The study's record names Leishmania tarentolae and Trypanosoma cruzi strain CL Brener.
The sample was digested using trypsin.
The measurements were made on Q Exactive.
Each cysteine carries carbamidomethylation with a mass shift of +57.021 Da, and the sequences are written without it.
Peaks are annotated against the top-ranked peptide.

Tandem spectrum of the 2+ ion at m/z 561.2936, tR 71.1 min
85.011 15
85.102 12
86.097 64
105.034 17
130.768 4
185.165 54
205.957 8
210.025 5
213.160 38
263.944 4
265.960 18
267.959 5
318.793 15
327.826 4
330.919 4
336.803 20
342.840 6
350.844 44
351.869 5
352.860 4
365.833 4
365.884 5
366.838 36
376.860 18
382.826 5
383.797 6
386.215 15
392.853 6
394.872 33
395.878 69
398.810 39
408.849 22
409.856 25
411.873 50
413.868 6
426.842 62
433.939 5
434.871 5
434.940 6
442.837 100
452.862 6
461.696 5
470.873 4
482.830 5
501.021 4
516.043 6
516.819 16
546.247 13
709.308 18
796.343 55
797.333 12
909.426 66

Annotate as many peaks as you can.
386.215 (y3) | 546.247 (y4) | 709.308 (y5) | 796.343 (y6) | 909.426 (y7) | 213.160 (b2) | 185.165 (a2) | 86.097 (immonium L/I)

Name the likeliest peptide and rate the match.
VIISYCPNR
Match confidence: very high

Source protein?
Large ribosomal subunit protein mL43 (Tc00.1047053511389.90, Q4DIU3, Trypanosoma cruzi), residues 12 to 20 (not unique: other genes encoding it, 1).

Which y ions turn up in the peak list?
y3, y4, y5, y6 and y7.